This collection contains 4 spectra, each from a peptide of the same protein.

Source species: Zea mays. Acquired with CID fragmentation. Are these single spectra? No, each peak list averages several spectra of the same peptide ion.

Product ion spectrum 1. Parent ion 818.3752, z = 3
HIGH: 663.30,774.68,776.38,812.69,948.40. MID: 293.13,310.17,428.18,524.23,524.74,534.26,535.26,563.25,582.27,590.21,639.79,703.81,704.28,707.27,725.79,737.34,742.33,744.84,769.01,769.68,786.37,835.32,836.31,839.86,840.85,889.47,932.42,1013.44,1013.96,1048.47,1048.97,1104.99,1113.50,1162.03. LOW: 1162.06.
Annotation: 776.38 -> y6+ | 663.30 -> y5+ | 774.68 -> y19+++ | 948.40 -> b8+ | 812.69 -> parent-NH3+++ | 1048.97 -> y17++ | 835.32 -> b7+ | 889.47 -> y7+ | 1013.96 -> y16++ isotope | 534.26 -> y4+ | 1013.44 -> y16++ | 703.81 -> y11++ | 836.31 -> b7+ isotope | 582.27 -> y9++ | 704.28 -> internal PQAYDE | 742.33 -> y18+++ | 310.17 -> y2+ | 428.18 -> b4+ | 744.84 -> y12-NH3++
Putative peptide: MPQAYDELVENC(cam)NILESHYK - secure

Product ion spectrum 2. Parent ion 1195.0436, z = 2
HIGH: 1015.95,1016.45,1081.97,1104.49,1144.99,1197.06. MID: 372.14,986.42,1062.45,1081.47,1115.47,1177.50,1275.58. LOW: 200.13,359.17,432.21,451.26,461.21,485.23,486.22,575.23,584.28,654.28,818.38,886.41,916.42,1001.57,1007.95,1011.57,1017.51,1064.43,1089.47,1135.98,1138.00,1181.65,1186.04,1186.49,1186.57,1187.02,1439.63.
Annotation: 1016.45 -> y17++ isotope | 1015.95 -> y17++ | 1081.97 -> y18++ isotope | 1115.47 -> y9+ | 1081.47 -> y18++ | 986.42 -> y8+ | 372.14 -> y3+ | 1062.45 -> b9+ | 359.17 -> b3+ | 1138.00 -> y19++ | 1186.04 -> parent-H2O++ | 485.23 -> y4+ | 584.28 -> b5+ | 1186.49 -> parent-NH3++ | 200.13 -> a2+ | 818.38 -> b7+ | 575.23 -> internal PQAYD | 1439.63 -> y12-NH3+
Putative peptide: NLMPQAYDELVENC(cam)NILESH - secure

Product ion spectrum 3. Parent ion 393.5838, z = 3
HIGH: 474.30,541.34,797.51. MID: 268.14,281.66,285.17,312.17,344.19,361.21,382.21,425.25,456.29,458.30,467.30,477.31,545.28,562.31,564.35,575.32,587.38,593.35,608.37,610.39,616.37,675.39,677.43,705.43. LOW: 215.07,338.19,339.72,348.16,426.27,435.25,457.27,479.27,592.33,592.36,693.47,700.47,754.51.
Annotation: 541.34 -> y9++ | 797.51 -> y7+ | 474.30 -> y4+ | 564.35 -> a5+ | 705.43 -> b6+ | 587.38 -> y5+ | 677.43 -> a6+ | 575.32 -> b5-NH3+ | 456.29 -> y4-H2O+ | 361.21 -> y3+ | 344.19 -> y3-NH3+ | 382.21 -> b3+ | 285.17 -> internal QR | 477.31 -> y8++ | 479.27 -> b4+ | 457.27 -> y4-NH3+ | 592.36 -> b5+ | 700.47 -> y6+
Putative peptide: PQRPLLLSVR - secure

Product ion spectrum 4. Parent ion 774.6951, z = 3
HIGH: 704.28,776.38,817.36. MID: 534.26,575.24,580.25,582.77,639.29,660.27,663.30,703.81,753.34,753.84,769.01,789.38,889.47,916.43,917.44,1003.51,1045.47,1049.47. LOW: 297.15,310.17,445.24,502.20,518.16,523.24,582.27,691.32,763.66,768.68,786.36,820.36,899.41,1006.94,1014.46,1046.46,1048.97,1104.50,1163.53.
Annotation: 776.38 -> y6+ | 704.28 -> b6+ | 817.36 -> b7+ | 663.30 -> y5+ | 534.26 -> y4+ | 769.01 -> parent-NH3+++ | 1049.47 -> y17++ isotope | 889.47 -> y7+ | 639.29 -> y10++ | 917.44 -> b8+ isotope | 916.43 -> b8+ | 789.38 -> a7+ | 1045.47 -> b9+ | 753.84 -> y12++ isotope | 753.34 -> y12++ | 1003.51 -> y8+ | 703.81 -> y11++ | 575.24 -> b5+ | 1048.97 -> y17++ | 582.27 -> y9++ | 1163.53 -> y9+ | 297.15 -> b3+ | 1104.50 -> y18-NH3++ | 310.17 -> y2+ | 768.68 -> parent-H2O+++ | 1046.46 -> b9+ isotope | 445.24 -> y7++ | 502.20 -> internal NC(cam)NI | 1006.94 -> b17++ | 899.41 -> b8-NH3+ | 518.16 -> internal ENC(cam)N
Putative peptide: PQAYDELVENC(cam)NILESHYK - secure

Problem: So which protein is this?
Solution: Pyruvate, phosphate dikinase 1, chloroplastic (PPDK1, P11155).

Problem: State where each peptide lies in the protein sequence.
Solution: PQRPLLLSVR (159-168), NLMPQAYDELVENCNILESH (370-389), MPQAYDELVENCNILESHYK (372-391), PQAYDELVENCNILESHYK (373-391).

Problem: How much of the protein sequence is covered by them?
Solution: Together they cover 32 out of 947 residues (3%).